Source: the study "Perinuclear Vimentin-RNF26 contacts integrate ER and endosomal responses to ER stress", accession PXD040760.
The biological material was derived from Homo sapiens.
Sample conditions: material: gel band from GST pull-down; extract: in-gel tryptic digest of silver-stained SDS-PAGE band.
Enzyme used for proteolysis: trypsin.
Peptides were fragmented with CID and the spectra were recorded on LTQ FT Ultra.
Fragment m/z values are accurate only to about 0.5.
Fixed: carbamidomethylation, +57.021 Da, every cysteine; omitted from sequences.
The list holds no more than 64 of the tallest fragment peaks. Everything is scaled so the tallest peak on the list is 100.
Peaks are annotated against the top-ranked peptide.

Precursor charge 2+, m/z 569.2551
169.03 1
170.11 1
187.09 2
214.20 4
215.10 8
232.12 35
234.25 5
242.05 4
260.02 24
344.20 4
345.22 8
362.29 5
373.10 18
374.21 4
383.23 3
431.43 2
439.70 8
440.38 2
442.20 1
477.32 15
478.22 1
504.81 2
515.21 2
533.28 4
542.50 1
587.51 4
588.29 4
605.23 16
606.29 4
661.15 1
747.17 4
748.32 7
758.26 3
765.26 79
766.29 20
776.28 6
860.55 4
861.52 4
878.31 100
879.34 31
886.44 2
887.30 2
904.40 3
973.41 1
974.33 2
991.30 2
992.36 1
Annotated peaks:
y_2 +SK: 234.25
y_3 +Q: 362.29
y_4 +D: 477.32
y_5 +Q: 605.23
y_6 +C: 765.26
y_6 2+: 383.23
y_7 +I: 878.31
y_7 2+: 439.70
b_2 +CV: 260.02
b_3 +I: 373.10
b_4 +C: 533.28
b_6 +QD: 776.28
b_7 +Q: 904.40
b_8 +S: 991.30
y_3-H2O: 344.20
y_6-H2O: 747.17
b_2-H2O: 242.05
b_6-H2O: 758.26
b_7-H2O: 886.44
a_2: 232.12
b_3 isotope: 374.21
y_4 isotope: 478.22
y_5 isotope: 606.29
y_6 isotope: 766.29
y_7 isotope: 879.34
b_8 isotope: 992.36
First choice: CVICQDQSK
Estimated confidence: 99%
Modifications: only the fixed ones | Elemental formula: C44H76N14O17S2 | Monoisotopic mass: 1136.4954 Da | Mass error: +0.2 ppm | Bonds covered: 7 of 8 | Precursor neutral mass: 1136.496 Da